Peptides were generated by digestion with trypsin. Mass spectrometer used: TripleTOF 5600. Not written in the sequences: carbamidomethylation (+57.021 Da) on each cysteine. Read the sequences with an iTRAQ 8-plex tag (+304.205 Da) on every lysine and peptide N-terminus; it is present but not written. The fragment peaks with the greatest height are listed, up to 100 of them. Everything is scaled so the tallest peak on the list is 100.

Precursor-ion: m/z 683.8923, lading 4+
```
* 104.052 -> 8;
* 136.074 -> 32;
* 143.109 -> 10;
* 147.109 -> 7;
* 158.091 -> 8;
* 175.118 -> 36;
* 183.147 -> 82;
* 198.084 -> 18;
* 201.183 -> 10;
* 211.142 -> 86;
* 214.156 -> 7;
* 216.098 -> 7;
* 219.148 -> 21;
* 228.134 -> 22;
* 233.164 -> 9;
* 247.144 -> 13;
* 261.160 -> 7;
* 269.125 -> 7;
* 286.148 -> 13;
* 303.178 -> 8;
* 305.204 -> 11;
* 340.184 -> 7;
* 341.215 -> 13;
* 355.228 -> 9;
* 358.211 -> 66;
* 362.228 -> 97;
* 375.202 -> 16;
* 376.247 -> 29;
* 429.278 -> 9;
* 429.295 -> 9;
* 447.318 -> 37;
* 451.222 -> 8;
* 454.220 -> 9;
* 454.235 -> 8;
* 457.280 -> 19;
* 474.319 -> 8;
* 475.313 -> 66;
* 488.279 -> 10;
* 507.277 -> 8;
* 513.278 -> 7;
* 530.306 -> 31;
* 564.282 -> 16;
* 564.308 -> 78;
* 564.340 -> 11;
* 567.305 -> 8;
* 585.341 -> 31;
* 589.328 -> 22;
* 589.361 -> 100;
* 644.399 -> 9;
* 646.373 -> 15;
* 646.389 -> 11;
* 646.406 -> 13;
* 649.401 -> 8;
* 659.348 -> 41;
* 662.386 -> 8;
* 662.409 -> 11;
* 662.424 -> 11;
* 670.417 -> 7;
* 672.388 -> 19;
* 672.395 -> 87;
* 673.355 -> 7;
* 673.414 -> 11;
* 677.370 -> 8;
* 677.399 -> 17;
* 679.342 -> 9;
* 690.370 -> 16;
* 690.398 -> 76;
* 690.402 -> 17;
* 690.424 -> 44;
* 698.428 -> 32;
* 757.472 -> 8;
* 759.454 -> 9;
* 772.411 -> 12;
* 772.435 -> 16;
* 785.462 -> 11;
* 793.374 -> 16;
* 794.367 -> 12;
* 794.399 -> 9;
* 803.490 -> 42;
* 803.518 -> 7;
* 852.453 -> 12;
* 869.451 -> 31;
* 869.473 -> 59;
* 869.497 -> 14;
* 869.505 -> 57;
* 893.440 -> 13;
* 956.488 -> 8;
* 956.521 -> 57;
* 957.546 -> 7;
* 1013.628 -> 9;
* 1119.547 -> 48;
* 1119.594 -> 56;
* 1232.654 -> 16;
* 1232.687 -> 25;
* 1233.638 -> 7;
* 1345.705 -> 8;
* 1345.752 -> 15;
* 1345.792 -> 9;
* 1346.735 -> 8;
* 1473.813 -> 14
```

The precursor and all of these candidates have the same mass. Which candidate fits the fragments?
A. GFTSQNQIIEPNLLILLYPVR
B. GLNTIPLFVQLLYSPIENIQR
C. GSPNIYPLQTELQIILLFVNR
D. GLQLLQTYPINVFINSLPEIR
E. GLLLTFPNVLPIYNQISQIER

Option B, GLNTIPLFVQLLYSPIENIQR. The b and y ion matches total 2 for A, 17 for B, 2 for C, 3 for D and 4 for E.

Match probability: 99%
Peak identities:
136.074 → imm Y
158.091 → y(1)-NH3
175.118 → y(1)
286.148 → y(2)-NH3
303.178 → y(2)
340.184 → int(PIE)
358.211 → int(PLF)
362.228 → b(1)
375.202 → int(FVQ)
447.318 → a(2)
457.280 → int(PLFV)
475.313 → b(2)
513.278 → y(4)-NH3
530.306 → y(4)
585.341 → int(PLFVQ)
589.361 → b(3)
659.348 → y(5)
672.395 → b(4)-H2O
690.402 → b(4)
698.428 → int(PLFVQL)
772.435 → y(6)
803.490 → b(5)
852.453 → y(7)-NH3
869.473 → y(7)
956.521 → y(8)
1013.628 → b(7)
1119.594 → y(9)
1232.654 → y(10)
1345.752 → y(11)
1473.813 → y(12)